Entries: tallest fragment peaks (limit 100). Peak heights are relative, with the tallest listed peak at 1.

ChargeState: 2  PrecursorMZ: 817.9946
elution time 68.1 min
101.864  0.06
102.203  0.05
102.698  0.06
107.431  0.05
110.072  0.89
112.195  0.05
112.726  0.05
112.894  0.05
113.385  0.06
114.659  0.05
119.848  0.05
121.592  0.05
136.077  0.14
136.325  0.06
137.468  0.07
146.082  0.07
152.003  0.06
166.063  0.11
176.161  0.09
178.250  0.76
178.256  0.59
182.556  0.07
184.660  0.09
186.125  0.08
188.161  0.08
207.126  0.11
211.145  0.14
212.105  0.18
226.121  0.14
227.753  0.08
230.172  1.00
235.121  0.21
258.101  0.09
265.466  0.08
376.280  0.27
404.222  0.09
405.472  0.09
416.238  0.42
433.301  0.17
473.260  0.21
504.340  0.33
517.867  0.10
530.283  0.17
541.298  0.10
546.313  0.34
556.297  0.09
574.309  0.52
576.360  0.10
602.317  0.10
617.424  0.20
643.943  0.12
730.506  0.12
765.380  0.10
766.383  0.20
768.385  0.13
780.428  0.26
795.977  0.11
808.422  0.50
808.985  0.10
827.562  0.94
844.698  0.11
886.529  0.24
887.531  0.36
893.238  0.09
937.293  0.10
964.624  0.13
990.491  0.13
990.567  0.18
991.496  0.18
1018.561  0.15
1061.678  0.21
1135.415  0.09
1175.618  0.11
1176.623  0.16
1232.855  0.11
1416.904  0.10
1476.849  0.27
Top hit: [TMT6plex]-ADGTPHPIIAGK[TMT6plex] (confident, 99%)
Modifications: a TMT 6/10/11-plex tag on the N-terminus and a TMT 6/10/11-plex tag on K12
Molecular formula: C68[13C]8H125N17[15N]2O20
Matched intensity: 49%
Backbone bonds with an ion: 10 of 11
Protein: Pyridoxamine 5'-phosphate oxidase-related FMN-binding (Dhaf_0013, B8FXX7)
Observed mass: 1633.975 Da
Peptide ends: one end was not made by the enzyme
Ion assignments:
mz,ion
110.072,imm(H)
230.172,whole tag
376.280,y1
416.238,b2
433.301,y2
473.260,b3
504.340,y3
546.313,a4
556.297,b4-H2O
574.309,b4
617.424,y4
730.506,y5
780.428,a6
808.422,b6
808.985,p-H2O²⁺
827.562,y6
964.624,y7
990.567,a8
1018.561,b8
1061.678,y8

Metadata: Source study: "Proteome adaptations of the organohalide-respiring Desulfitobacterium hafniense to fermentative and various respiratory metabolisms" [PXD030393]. The sample under study is from Desulfitobacterium hafniense DCB-2. Recorded for this sample: strain: DCB-2; material: cells; extract: OFF-Gel peptide fraction; fraction: 09. The digesting enzyme was trypsin. Instrument = Orbitrap Fusion Lumos; fragmentation = HCD.